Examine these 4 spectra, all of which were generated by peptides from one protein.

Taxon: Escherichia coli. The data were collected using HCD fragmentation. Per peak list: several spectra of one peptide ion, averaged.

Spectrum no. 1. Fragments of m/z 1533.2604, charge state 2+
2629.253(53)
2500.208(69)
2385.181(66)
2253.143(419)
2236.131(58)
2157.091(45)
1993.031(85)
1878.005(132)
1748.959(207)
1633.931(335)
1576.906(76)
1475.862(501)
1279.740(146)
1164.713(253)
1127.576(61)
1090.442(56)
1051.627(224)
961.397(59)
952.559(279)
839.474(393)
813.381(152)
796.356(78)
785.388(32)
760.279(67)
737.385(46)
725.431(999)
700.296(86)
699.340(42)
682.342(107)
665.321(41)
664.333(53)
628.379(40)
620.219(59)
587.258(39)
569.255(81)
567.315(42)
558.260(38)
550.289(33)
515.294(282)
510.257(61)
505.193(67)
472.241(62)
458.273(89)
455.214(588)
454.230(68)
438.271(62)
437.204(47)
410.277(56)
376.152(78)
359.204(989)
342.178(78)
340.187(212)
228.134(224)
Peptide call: INPIEDMPYDEN[Deamidated]GTPVDIVLNPLGVPSR
How sure: 99%
Close rivals: none found
Peak annotations:
- 359.204: y(3)
- 458.273: y(4)
- 515.294: y(5)
- 628.379: y(6)
- 725.431: y(7)
- 839.474: y(8)
- 952.559: y(9)
- 1051.627: y(10)
- 1164.713: y(11)
- 1279.740: y(12)
- 1475.862: y(14)
- 1576.906: y(15)
- 1633.931: y(16)
- 1748.959: y(17)
- 1878.005: y(18)
- 1993.031: y(19)
- 2253.143: y(21)
- 228.134: b(2)
- 438.271: b(4)
- 567.315: b(5)
- 682.342: b(6)
- 813.381: b(7)
- 342.178: y(3)-NH3
- 2236.131: y(21)-NH3
- 550.289: b(5)-NH3
- 664.333: b(6)-H2O
- 665.321: b(6)-NH3
- 796.356: b(7)-NH3
- 410.277: a(4)
- 785.388: a(7)
- 340.187: internal-PIE
- 376.152: internal-PYD
- 454.230: internal-NPIE
- 455.214: internal-PIED
- 505.193: internal-PYDE
- 620.219: internal-PYDEN[Deamidated]

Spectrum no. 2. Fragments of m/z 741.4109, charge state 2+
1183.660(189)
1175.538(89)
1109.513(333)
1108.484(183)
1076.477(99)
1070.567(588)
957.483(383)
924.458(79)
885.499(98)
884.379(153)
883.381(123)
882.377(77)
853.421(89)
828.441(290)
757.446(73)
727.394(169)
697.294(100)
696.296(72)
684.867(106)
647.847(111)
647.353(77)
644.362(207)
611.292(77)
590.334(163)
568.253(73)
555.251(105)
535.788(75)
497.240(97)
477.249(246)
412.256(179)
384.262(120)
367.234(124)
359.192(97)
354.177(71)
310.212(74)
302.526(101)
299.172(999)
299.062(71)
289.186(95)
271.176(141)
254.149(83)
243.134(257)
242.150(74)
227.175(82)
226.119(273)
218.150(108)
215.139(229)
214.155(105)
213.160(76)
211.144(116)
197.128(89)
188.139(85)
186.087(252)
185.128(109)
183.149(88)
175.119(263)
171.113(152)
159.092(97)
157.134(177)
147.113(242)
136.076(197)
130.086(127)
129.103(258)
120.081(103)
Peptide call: IGQILETHLGMAAK
How sure: 99%
Close rivals: none found
Peak annotations:
- 147.113: y(1)
- 218.150: y(2)
- 289.186: y(3)
- 477.249: y(5)
- 590.334: y(6)
- 727.394: y(7)
- 828.441: y(8)
- 957.483: y(9)
- 1070.567: y(10)
- 535.788: y(10) 2+
- 1183.660: y(11)
- 684.867: y(13) 2+
- 171.113: b(2)
- 299.172: b(3)
- 412.256: b(4)
- 129.103: y(1)-H2O
- 130.086: y(1)-NH3
- 647.353: y(12)-H2O 2+
- 647.847: y(12)-NH3 2+
- 271.176: a(3)
- 384.262: a(4)
- 186.087: internal-GQ
- 214.155: internal-QI-CO
- 215.139: internal-LE-CO
- 227.175: internal-IL
- 242.150: internal-QI
- 243.134: internal-LE

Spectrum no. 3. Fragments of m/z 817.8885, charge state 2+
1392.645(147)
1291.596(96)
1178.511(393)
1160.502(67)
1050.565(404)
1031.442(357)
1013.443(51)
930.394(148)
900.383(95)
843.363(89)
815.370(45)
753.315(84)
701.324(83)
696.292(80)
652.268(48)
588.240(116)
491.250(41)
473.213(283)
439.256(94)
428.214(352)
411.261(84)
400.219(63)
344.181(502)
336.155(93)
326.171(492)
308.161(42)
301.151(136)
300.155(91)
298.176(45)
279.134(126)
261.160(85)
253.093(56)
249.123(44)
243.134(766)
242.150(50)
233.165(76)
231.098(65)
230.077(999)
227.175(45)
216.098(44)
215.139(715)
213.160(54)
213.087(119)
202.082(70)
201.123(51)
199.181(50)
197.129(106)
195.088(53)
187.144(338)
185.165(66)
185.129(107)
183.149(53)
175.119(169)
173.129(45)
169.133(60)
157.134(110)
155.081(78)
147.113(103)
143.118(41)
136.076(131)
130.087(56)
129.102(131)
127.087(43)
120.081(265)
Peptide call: IETLFTNDLDHGPY
How sure: 99%
Close rivals: none found
Peak annotations:
- 279.134: y(2)
- 336.155: y(3)
- 473.213: y(4)
- 588.240: y(5)
- 701.324: y(6)
- 930.394: y(8)
- 1031.442: y(9)
- 1178.511: y(10)
- 1291.596: y(11)
- 1392.645: y(12)
- 243.134: b(2)
- 344.181: b(3)
- 1160.502: y(10)-H2O
- 326.171: b(3)-H2O
- 439.256: b(4)-H2O
- 215.139: a(2)
- 127.087: internal-GP-CO
- 155.081: internal-GP
- 195.088: internal-HG
- 202.082: internal-ND-CO
- 213.087: internal-ET-H2O
- 216.098: internal-TN
- 230.077: internal-ND
- 231.098: internal-ET
- 233.165: internal-LF-CO
- 249.123: internal-FT
- 253.093: internal-DH
- 261.160: internal-LF
- 491.250: internal-ETLF
- 120.081: imm(F)
- 136.076: imm(Y)

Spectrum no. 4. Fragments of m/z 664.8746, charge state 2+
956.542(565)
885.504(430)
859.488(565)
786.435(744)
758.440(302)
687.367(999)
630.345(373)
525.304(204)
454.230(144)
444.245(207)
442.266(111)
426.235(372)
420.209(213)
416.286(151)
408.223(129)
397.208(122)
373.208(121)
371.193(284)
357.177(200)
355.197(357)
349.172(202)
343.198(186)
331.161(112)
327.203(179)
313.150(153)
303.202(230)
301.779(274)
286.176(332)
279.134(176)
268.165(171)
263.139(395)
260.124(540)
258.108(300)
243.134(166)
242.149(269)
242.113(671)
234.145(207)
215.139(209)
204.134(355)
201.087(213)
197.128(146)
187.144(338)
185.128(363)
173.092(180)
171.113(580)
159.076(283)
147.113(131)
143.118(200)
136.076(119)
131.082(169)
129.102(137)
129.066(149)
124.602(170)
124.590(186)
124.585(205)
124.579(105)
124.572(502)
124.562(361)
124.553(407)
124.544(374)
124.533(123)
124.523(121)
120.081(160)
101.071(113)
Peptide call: IGAEVTGGDILVGK
How sure: 99%
Close rivals: none found
Peak annotations:
- 147.113: y(1)
- 204.134: y(2)
- 303.202: y(3)
- 416.286: y(4)
- 758.440: y(8)
- 859.488: y(9)
- 171.113: b(2)
- 242.149: b(3)
- 371.193: b(4)
- 129.102: y(1)-H2O
- 286.176: y(3)-NH3
- 143.118: a(2)
- 343.198: a(4)
Probable second peptide in the scan: SATIAVVGPLADSK (2+, m/z 664.87): b(2) 159.076, y(2) 234.145, b(3) 260.124, y(3) 349.172, b(4) 373.208, y(4) 420.209, b(5) 444.245, y(6) 630.345, y(7) 687.367, y(8) 786.435, y(9) 885.504, y(10) 956.542

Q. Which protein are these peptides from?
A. DNA-directed RNA polymerase subunit beta (rpoB, P0A8V2).

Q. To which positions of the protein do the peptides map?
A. IETLFTNDLDHGPY (333-346), IGAEVTGGDILVGK (873-886), INPIEDMPYDENGTPVDIVLNPLGVPSR (1079-1106), IGQILETHLGMAAK (1109-1122).

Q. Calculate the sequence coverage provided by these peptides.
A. They account for 70 of the protein's 1342 residues (5%).